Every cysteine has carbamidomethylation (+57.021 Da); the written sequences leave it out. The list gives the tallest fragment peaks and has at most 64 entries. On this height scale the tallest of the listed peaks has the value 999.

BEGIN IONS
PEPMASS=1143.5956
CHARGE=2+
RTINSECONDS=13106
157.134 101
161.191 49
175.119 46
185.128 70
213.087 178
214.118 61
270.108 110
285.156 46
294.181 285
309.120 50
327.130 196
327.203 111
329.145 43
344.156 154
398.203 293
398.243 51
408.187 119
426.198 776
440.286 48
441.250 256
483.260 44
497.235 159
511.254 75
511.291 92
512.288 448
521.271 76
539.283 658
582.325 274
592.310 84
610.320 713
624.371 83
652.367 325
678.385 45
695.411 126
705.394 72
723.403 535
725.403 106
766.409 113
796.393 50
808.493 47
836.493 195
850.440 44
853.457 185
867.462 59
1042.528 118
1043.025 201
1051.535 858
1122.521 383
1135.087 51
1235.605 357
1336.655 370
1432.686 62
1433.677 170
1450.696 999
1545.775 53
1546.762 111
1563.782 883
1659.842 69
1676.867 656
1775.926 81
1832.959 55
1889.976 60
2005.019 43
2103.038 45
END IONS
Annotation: y2 +FK 294.181, y3 +F 441.250, y4 +A 512.288, y6 +NV 725.403, y7 +Q 853.457, y10 +N[Ammonia-loss]GD 1122.521, y11 +L 1235.605, y12 +T 1336.655, y13 +N 1450.696, y14 +I 1563.782, y15 +I 1676.867, y16 +V 1775.926, y17 +G 1832.959, y18 +G 1889.976, y19 +D 2005.019, y20^2 +P 1051.535, b2 +AL 185.128, b6 511.254, b7 +V 610.320, b8 +I 723.403, b9 +I 836.493, y13-H2O 1432.686, y13-NH3 1433.677, y14-H2O 1545.775, y14-NH3 1546.762, y15-NH3 1659.842, y20-H2O^2 1042.528, y20-NH3^2 1043.025, b7-H2O 592.310, b8-H2O 705.394, a2 157.134, a6 483.260, a7 582.325, a8 695.411, a9 808.493, precursor-NH3^2 1135.087, int PD 213.087, int NV 214.118, int PDG 270.108, int NVA 285.156, int PDGG 327.130, int GGVI 327.203, int DGGV 329.145, int NTLN[Ammonia-loss] 426.198, int VIIN 440.286, int PDGGVI 539.283
Match: ALPDGGVIINTLN[Ammonia-loss]GDQNVAFFK
Conf.: moderate
Neutral mass: 2285.177 Da

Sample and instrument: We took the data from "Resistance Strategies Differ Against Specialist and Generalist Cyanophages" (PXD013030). Recorded for this sample: organism: Synechococcus; treatment: cyanophage infection. Protease: trypsin. Fragmentation by HCD; spectra measured on Q Exactive.